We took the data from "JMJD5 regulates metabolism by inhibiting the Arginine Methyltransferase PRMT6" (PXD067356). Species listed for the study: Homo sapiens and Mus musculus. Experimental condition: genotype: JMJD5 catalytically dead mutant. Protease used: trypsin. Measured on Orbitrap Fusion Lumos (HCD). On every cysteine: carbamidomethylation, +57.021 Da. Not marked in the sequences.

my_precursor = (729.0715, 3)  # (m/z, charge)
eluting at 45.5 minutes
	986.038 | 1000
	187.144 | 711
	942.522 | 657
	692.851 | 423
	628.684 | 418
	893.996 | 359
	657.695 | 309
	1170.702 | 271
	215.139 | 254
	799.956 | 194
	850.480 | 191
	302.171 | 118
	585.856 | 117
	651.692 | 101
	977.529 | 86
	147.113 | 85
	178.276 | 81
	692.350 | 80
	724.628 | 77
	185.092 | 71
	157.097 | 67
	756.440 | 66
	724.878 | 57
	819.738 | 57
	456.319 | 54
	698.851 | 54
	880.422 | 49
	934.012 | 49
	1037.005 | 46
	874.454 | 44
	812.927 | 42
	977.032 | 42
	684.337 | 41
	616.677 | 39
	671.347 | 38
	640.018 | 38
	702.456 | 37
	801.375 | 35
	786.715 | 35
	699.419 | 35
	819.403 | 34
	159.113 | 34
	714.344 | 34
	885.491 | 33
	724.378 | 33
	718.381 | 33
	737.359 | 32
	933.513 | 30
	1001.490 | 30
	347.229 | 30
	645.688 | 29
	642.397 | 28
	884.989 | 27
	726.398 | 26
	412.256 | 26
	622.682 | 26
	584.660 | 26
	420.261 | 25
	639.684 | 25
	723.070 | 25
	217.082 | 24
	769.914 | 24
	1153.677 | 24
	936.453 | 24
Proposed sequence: TISPSTSNNIPLMRVVQSIK
ID confidence: near certain
Modifications: none; Elemental formula: C94H165N27O30S; Monoisotopic mass: 2184.1936 Da; Share of listed intensity explained: 73%; Bond coverage: 11 of 19; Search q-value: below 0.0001; Residues the ladder does not order: T1-I2, P11-Q17, S18-I19
Interpreted peaks: 147.113 y1, 157.097 internal SP-CO, 185.092 internal SP, 187.144 a2, 215.139 b2, 302.171 b3, 347.229 y3, 585.856 y10 2+, 628.684 y17 3+, 642.397 y11 2+, 657.695 y18 3+, 699.419 y12 2+, 723.070 precursor-H2O 3+, 756.440 y13 2+, 799.956 y14 2+, 850.480 y15 2+, 884.989 y16-H2O 2+, 885.491 y16-NH3 2+, 893.996 y16 2+, 933.513 y17-H2O 2+, 934.012 y17-NH3 2+, 942.522 y17 2+, 977.032 y18-H2O 2+, 977.529 y18-NH3 2+, 986.038 y18 2+, 1153.677 y10-NH3, 1170.702 y10